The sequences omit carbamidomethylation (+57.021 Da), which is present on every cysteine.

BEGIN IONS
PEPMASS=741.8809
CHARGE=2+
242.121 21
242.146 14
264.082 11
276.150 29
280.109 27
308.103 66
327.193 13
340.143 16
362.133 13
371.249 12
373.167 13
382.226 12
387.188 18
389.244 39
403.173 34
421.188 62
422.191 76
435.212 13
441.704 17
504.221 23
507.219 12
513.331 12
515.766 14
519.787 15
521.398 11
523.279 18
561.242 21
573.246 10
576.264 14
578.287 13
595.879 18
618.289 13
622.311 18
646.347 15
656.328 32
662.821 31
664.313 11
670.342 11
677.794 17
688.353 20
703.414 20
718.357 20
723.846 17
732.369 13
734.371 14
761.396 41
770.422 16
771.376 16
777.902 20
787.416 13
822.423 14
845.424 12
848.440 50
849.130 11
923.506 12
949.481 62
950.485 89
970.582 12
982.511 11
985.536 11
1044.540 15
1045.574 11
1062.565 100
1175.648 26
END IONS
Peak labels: 280.11 a2, 308.10 b2, 373.17 internal SADV, 389.24 y3, 403.17 b3-H2O, 421.19 b3, 523.28 y10-NH3^2+, 761.40 y7, 848.44 y8, 949.48 y9, 1044.54 y10-H2O, 1062.57 y10, 1175.65 y11
Candidates:
- CFLLTSSADVIEK (99%)
Modified residues: only the fixed ones; Matched intensity: 37%; Cleavages seen: 6 of 12; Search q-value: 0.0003; Neutral mass: 1481.747 Da; Order not shown by the fragments: C1-F2, S7-V10, I11-K13

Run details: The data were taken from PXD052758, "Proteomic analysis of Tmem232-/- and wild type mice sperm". Sample organism: Mus musculus. Experimental condition: material: sperm from caudal epididymis; time: 8 weeks old; multiplexed genotypes: Tmem232 knockout and wild type. enzyme=trypsin. Measurements were performed with timsTOF Pro as the instrument. Fragment peaks have been charge-reduced to 1+ wherever their charge could be determined.